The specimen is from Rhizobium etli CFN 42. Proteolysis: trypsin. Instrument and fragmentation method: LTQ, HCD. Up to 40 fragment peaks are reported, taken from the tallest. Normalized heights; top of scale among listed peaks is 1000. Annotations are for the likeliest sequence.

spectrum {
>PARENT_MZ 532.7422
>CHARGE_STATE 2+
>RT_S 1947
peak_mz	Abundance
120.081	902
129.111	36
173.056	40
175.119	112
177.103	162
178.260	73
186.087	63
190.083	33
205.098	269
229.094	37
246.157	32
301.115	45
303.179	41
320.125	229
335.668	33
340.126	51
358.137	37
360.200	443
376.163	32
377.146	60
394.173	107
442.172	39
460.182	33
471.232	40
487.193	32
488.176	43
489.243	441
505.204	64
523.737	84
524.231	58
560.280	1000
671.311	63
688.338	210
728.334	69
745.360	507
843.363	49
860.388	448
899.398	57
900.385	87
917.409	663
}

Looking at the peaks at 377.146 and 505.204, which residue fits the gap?
The spacing comes out at 128.058. That corresponds to glutamine (Q), residue mass 128.059.

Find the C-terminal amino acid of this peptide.
Arginine [R].

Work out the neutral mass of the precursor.
1063.470 Da, the result of (m/z minus 1.00728) times 2.

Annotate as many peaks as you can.
175.12 = y1, 246.16 = y2, 303.18 = y3, 360.20 = y4, 489.24 = y5, 560.28 = y6, 688.34 = y7, 745.36 = y8, 860.39 = y9, 917.41 = y10, 205.10 = b2, 320.13 = b3, 377.15 = b4, 505.20 = b5, 471.23 = y5-18, 671.31 = y7-17, 335.67 = y7-18(2+), 728.33 = y8-17, 843.36 = y9-17, 899.40 = y10-18, 900.39 = y10-17, 487.19 = b5-18, 488.18 = b5-17, 177.10 = a2, 523.74 = parent-18(2+), 524.23 = parent-17(2+), 173.06 = int(GD), 186.09 = int(GQ), 301.12 = int(DGQ), 358.14 = int(GDGQ), 120.08 = Imm-F

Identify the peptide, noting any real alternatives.
FGDGQAEGGAR
Probability: 99%

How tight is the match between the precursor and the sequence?
+1.5 ppm, based on a calculated m/z of 532.7414.

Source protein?
Pyruvate, phosphate dikinase (ppdK, Q2KBH2), residues 8 to 18.

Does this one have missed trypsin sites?
Count: 0.